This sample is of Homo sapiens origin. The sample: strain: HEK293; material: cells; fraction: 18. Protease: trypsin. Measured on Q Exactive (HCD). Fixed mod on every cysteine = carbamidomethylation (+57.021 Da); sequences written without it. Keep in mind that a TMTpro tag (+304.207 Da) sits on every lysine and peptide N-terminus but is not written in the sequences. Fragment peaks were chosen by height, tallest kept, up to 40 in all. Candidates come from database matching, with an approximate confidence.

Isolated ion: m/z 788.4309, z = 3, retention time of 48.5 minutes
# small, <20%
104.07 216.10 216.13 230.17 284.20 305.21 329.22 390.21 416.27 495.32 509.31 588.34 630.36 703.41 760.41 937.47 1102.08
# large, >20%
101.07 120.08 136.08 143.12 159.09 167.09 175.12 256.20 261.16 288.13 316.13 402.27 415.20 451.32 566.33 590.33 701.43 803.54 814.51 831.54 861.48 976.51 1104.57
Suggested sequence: RGSLLWNQQDGTLSLSQR
Posterior probability: 99%
Mods: only the fixed ones | Theoretical neutral mass: 2362.2678 Da | Protein: ER membrane protein complex subunit 10 (EMC10, Q5UCC4) | Residues: 71-88 | Neutral mass: 2362.271 Da | Stretches of unproven order: R1-L5, G11-T12, S14-L15, S16-Q17
Fragment annotation: imm Q at 101.07; imm W at 159.09; y1 at 175.12; internal-SQ at 216.10; whole tag at 305.21; y3 at 390.21; b5^2 at 416.27; b6^2 at 509.31; b7^2 at 566.33; b3-17 at 588.34; y5 at 590.33; b8^2 at 630.36; b4-17 at 701.43; y6 at 703.41; a5 at 803.54; b5-17 at 814.51; b5 at 831.54; y8 at 861.48; y9 at 976.51; y10 at 1104.57